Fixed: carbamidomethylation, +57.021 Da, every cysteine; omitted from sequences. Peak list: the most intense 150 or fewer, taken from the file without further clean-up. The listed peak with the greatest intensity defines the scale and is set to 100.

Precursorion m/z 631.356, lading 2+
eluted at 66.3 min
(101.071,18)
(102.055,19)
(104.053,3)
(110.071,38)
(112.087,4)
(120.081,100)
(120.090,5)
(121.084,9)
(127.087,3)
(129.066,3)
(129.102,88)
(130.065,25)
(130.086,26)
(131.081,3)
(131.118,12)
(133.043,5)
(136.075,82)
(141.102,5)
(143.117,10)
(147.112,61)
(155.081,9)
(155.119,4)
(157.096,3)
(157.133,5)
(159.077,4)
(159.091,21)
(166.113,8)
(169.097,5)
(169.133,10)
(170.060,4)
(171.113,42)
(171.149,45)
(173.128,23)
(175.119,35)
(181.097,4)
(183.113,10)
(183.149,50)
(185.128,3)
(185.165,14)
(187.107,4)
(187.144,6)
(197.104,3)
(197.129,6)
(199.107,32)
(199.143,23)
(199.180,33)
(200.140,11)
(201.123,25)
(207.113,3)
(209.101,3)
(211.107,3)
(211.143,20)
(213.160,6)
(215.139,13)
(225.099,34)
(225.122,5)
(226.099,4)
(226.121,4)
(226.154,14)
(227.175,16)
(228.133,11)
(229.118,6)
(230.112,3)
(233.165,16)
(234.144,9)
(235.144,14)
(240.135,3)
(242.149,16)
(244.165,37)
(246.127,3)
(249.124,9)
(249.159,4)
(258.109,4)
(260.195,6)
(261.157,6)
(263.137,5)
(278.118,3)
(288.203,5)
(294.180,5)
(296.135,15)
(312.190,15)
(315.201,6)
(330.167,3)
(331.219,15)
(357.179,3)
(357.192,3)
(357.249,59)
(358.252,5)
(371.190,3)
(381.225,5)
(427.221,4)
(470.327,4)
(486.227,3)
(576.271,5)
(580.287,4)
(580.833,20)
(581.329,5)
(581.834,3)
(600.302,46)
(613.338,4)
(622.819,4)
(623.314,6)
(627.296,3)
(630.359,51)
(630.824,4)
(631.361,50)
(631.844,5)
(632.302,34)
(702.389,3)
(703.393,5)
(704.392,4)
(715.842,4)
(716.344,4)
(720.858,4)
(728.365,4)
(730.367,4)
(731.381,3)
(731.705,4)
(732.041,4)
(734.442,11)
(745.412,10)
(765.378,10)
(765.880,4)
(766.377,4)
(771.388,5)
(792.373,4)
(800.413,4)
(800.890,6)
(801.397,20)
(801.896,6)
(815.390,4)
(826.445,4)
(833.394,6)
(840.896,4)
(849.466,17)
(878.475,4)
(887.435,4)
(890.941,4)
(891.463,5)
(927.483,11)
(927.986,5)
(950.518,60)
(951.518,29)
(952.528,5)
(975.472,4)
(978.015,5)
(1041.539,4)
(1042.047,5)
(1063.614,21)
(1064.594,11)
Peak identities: y1 (147.112); y2 (260.195); y3 (357.249); y4 (470.327); y6 (734.442); y7 (849.466); y8 (950.518); y9 (1063.614); y10++ (580.833); b2 (199.107); b3 (312.190); b7 (792.373); y1-H2O (129.102); y1-NH3 (130.086); b2-H2O (181.097); b3-H2O (294.180); a2 (171.113); int ITD (330.167); imm Y (136.075); y3 iso1 (358.252); y10++ iso1 (581.329); y10++ iso2 (581.834); y8 iso1 (951.518); y8 iso2 (952.528)
Rank 1: TPITDYTLPIK
ID confidence: confident
Modified residues: none
Formula: C59H96N12O18
Calculated monoisotopic mass: 1260.6966 Da
Cleavages seen: 9 of 10
Measured neutral mass: 1260.697 Da
Order not shown by the fragments: Y6-T7

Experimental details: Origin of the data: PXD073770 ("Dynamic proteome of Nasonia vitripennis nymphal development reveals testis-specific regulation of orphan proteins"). Taxonomy: Nasonia vitripennis. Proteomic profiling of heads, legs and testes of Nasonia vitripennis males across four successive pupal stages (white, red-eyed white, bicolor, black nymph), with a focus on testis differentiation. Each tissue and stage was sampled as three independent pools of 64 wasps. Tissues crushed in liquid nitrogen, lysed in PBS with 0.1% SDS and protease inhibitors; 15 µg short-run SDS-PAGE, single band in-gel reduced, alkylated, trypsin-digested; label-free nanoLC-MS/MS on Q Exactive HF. For digestion, trypsin was used. The mass spectrometer used for acquisition was Q Exactive HF.